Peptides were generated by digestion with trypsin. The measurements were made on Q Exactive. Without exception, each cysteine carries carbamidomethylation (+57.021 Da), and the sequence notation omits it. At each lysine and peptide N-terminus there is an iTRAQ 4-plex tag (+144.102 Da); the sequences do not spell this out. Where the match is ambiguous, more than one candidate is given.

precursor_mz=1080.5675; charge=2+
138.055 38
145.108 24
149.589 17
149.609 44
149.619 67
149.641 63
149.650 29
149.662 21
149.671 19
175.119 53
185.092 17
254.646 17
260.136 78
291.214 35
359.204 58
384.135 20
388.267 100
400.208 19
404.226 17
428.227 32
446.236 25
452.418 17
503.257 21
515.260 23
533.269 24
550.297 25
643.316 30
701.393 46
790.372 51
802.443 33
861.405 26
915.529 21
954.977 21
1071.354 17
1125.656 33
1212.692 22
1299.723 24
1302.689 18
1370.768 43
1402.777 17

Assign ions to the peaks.
| m/z | ion |
|---|---|
| 175.119 | y1 +R |
| 701.393 | y6 |
| 802.443 | y7 +T |
| 915.529 | y8 +L |
| 1125.656 | y10 +PL |
| 1212.692 | y11 +S |
| 1299.723 | y12 +S |
| 1370.768 | y13 +A |
| 260.136 | b1 +D |
| 359.204 | b2 +V |
| 446.236 | b3 +S |
| 533.269 | b4 +S |
| 790.372 | b6 +QE |
| 861.405 | b7 +A |
| 428.227 | b3-H2O |
| 515.260 | b4-H2O |
| 643.316 | b5-H2O |
| 185.092 | internal-SP |
| 145.108 | whole tag |

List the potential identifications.
DVSSQEASSPLLTGQVLER
Chance of being right: 99%

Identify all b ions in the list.
b1, b2, b3, b4, b6 and b7.

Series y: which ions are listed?
y1, y6, y7, y8, y10, y11, y12 and y13.